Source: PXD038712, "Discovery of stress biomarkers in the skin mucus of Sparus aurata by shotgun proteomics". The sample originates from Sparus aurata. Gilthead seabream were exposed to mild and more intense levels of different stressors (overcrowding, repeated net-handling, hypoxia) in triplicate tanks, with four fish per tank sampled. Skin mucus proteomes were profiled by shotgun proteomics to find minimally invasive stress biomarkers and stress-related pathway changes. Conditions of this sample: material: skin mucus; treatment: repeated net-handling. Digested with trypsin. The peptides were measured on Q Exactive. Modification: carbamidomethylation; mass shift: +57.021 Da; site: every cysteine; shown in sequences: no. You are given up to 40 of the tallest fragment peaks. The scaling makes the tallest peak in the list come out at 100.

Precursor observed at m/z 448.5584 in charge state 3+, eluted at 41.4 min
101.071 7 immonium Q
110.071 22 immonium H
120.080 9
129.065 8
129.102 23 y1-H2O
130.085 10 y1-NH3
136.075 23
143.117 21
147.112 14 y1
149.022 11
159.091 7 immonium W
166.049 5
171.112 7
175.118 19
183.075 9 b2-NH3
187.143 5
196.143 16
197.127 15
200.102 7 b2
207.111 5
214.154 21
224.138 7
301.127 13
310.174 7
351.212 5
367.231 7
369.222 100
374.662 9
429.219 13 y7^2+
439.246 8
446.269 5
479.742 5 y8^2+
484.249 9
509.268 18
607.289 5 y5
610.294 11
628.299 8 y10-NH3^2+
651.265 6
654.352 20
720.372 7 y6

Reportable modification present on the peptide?
None.

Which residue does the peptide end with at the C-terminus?
K, lysine.

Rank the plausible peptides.
#1 AQWTHLEETTK (secure)

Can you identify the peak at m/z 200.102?
m/z 200.102 is b2: the first 2 residues (AQ), charge 1+.